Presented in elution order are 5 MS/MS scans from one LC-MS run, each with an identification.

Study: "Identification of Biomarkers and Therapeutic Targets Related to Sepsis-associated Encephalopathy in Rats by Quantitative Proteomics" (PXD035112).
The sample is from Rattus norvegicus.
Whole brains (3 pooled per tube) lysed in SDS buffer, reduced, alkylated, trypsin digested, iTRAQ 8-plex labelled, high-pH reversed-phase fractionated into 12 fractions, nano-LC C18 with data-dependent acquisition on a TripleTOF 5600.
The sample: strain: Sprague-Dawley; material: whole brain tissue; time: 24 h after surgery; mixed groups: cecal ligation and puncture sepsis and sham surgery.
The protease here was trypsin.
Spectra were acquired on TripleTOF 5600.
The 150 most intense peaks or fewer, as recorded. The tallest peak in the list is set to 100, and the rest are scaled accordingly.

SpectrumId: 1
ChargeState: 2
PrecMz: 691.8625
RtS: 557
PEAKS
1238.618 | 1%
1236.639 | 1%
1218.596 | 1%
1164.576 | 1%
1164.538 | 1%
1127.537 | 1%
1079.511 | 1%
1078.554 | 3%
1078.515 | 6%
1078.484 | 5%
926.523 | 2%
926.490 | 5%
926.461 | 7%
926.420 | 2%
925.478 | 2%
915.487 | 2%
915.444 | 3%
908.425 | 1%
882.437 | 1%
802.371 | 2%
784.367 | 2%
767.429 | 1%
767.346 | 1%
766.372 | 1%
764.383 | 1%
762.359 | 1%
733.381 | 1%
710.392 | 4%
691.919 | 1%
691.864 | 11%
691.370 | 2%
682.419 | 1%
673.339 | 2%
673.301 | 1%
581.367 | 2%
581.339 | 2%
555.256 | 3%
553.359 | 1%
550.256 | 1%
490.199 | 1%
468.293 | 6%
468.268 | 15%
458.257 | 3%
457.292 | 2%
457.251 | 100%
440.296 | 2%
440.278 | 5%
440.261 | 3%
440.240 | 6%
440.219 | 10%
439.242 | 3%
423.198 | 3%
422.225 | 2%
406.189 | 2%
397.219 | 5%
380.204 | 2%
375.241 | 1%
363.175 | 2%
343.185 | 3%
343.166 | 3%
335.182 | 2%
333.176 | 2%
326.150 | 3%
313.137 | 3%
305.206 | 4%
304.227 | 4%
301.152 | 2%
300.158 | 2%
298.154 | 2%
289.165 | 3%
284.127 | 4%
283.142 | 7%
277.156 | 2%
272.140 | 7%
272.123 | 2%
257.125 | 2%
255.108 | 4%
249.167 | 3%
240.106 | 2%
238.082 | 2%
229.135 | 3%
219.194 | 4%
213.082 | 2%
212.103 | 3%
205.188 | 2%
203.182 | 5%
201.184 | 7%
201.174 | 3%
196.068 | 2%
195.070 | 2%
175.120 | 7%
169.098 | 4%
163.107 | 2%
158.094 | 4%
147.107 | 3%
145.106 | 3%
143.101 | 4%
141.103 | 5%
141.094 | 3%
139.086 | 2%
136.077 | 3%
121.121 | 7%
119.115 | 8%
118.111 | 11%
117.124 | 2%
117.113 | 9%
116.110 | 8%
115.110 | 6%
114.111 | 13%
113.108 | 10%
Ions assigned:
175.120	y1 +R
289.165	y2 +N
457.251	y4 +PA
229.135	y4^2
673.339	y6 +TD
802.371	y7 +E
915.444	y8 +I
468.268	b1 +(itraq8)-Y
581.367	b2 +I
710.392	b3 +E
926.490	b5 +TD
158.094	y1-17
272.140	y2-17
343.166	y3-17
439.242	y4-18
440.219	y4-17
555.256	y5-17
784.367	y7-18
440.278	a1
553.359	a2
682.419	a3
691.864	p^2
141.103	internal PA-28
169.098	internal PA
283.142	internal PAN
284.127	internal DPA
136.077	immonium Y
113.108	tag reporter
114.111	tag reporter
115.110	tag reporter
116.110	tag reporter
117.113	tag reporter
118.111	tag reporter
119.115	tag reporter
121.121	tag reporter
458.257	y4 isotope
Suggested sequence: (itraq8)-YIETDPANR
Match probability: 99%
Precursor error: -2.9 ppm

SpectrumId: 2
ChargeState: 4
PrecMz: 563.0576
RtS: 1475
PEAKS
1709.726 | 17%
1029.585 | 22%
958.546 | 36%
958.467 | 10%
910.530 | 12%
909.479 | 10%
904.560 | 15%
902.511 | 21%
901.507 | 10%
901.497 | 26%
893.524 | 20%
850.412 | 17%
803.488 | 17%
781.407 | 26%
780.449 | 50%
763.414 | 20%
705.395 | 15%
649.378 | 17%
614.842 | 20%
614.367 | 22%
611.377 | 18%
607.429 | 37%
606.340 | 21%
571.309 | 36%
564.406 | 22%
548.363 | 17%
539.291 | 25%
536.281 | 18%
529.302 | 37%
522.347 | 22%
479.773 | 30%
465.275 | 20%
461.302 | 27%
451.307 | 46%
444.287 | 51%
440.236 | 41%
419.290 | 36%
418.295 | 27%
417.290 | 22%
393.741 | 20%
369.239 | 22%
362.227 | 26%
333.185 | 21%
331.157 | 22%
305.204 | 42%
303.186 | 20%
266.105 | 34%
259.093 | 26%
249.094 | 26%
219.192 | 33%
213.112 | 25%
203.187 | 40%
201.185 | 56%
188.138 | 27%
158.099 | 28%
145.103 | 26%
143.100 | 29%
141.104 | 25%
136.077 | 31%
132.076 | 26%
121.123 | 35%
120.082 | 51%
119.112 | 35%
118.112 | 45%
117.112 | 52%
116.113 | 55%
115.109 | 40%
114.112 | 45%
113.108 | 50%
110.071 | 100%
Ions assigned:
440.236	y3 +HQR
780.449	y7
893.524	y8 +L
393.741	b4^2
901.507	b5 +D
958.546	b6 +G
479.773	b6^2
529.302	b7^2 +V
614.842	b9^2 +GN
763.414	y7-17
781.407	y15-17^2
110.071	immonium H
113.108	tag reporter
114.112	tag reporter
115.109	tag reporter
116.113	tag reporter
117.112	tag reporter
118.112	tag reporter
119.112	tag reporter
121.123	tag reporter
Suggested sequence: (itraq8)-RPLDDGVGNQLGALVHQR
Match probability: 90%
Precursor error: -14.7 ppm

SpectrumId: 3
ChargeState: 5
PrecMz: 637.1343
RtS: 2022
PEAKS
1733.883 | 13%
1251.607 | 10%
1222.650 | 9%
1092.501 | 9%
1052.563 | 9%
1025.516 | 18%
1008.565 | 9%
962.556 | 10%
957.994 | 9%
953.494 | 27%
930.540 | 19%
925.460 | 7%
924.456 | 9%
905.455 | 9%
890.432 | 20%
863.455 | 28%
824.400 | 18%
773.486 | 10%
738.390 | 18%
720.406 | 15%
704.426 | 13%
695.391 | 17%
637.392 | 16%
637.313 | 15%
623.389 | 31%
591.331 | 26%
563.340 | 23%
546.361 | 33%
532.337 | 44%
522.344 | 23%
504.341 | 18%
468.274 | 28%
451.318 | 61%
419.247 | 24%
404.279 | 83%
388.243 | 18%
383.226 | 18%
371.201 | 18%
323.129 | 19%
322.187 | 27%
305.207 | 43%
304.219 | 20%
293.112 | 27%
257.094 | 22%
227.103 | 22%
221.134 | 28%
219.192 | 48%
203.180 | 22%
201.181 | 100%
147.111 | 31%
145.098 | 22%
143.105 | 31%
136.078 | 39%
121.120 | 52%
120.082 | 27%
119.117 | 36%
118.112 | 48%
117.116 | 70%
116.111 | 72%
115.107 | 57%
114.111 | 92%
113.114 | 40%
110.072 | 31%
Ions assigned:
451.318	y1 +K(itraq8)
522.344	y2 +A
404.279	b1 +(itraq8)-V
532.337	b2 +Q
695.391	b3 +Y
953.494	b5 +EE
1052.563	b6 +V
957.994	b11^2
1222.650	b16^2
720.406	y4-18
504.341	a2
136.078	immonium Y
113.114	tag reporter
114.111	tag reporter
115.107	tag reporter
116.111	tag reporter
117.116	tag reporter
118.112	tag reporter
119.117	tag reporter
121.120	tag reporter
Suggested sequence: (itraq8)-VQYEEVAEK(itraq8)DDLMGVEDTAK(itraq8)
Match probability: 90%
Precursor error: -8.7 ppm

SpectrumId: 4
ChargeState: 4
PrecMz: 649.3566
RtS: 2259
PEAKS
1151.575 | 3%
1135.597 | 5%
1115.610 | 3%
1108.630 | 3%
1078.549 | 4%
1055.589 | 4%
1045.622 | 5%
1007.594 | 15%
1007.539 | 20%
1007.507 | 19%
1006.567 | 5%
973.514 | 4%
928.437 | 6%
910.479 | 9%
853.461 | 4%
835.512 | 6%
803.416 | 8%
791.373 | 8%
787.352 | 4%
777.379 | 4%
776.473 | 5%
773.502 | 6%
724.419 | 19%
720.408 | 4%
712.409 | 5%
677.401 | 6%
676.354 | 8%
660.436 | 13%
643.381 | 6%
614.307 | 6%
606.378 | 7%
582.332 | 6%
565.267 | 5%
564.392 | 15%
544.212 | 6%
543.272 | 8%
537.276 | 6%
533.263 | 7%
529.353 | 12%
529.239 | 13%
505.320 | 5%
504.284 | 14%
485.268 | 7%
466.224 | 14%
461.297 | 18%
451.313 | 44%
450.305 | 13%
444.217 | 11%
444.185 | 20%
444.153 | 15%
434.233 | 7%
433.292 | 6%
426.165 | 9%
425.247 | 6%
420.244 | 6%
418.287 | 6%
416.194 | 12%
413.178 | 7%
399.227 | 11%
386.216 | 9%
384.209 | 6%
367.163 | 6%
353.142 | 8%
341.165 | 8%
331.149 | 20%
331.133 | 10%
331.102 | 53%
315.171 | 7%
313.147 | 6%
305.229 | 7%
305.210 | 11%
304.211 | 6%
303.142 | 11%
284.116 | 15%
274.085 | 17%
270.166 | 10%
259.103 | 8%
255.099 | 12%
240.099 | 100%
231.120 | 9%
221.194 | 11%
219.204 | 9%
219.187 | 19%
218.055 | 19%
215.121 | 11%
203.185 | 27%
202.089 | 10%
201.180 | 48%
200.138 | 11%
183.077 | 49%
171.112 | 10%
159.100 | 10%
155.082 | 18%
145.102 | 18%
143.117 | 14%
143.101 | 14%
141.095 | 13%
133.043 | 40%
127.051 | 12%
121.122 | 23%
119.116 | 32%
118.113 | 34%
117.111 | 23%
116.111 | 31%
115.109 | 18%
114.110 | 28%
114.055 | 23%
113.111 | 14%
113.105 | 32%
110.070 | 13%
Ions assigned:
451.313	y1 +K(itraq8)
564.392	y2 +L
724.419	y3 +C(cam)
853.461	y4 +E
910.479	y5 +G
1007.539	y6 +P
504.284	y6^2
720.408	y7^2 +K(itraq8)
274.085	b2 +(ac)-AC(cam)
331.102	b3 +G
444.185	b4 +L
614.307	b6 +VA
928.437	b9 +SNL
1007.507	b16-17^2
416.194	a4
305.210	whole tag
113.105	tag reporter
113.111	tag reporter
114.110	tag reporter
115.109	tag reporter
116.111	tag reporter
117.111	tag reporter
118.113	tag reporter
119.116	tag reporter
121.122	tag reporter
Suggested sequence: (ac)-AC(cam)GLVASNLNLK(itraq8)PGEC(cam)LK(itraq8)
Match probability: 99%
Precursor error: -8.0 ppm

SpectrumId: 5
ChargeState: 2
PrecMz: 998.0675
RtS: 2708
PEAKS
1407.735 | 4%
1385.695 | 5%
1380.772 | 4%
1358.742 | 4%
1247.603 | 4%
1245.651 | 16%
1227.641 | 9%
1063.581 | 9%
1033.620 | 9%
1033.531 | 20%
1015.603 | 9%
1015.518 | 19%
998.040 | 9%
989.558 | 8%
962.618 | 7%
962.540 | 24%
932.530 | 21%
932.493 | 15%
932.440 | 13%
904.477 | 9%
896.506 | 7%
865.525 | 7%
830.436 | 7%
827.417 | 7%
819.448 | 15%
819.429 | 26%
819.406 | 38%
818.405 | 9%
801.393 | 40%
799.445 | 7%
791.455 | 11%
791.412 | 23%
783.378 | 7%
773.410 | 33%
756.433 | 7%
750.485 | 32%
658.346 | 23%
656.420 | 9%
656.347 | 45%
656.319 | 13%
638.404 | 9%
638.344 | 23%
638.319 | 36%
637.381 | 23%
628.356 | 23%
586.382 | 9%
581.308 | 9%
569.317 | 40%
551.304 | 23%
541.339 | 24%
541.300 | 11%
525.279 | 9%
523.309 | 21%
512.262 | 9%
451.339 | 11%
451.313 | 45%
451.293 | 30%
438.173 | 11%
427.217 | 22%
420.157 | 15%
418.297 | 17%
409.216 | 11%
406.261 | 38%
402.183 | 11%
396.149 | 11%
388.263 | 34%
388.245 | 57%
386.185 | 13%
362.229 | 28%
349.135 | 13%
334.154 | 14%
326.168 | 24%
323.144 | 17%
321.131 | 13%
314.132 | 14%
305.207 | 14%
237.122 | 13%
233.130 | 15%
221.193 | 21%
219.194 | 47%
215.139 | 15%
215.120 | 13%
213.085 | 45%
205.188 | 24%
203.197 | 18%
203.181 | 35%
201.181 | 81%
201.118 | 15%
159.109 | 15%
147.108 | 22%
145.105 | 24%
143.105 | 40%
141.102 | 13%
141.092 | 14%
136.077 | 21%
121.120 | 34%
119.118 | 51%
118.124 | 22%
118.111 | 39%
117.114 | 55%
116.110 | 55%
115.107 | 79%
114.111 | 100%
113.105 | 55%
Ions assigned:
451.313	y1 +K(itraq8)
750.485	y3 +LW
865.525	y4 +D
962.540	y5 +P
406.261	b1 +(itraq8)-T
569.317	b2 +Y
656.347	b3 +S
819.429	b4 +Y
932.493	b5 +L
1033.531	b6 +T
1245.651	b8 +PD
523.309	y6-18^2
551.304	b2-18
638.344	b3-18
801.393	b4-18
1015.518	b6-18
1227.641	b8-18
541.339	a2
628.356	a3
989.558	p-17^2
314.132	internal TPD
326.168	internal PDL
427.217	internal LTPD
136.077	immonium Y
113.105	tag reporter
114.111	tag reporter
115.107	tag reporter
116.110	tag reporter
117.114	tag reporter
118.111	tag reporter
119.118	tag reporter
121.120	tag reporter
Suggested sequence: (itraq8)-TYSYLTPDLWK(itraq8)
Match probability: 99%
Precursor error: +11.5 ppm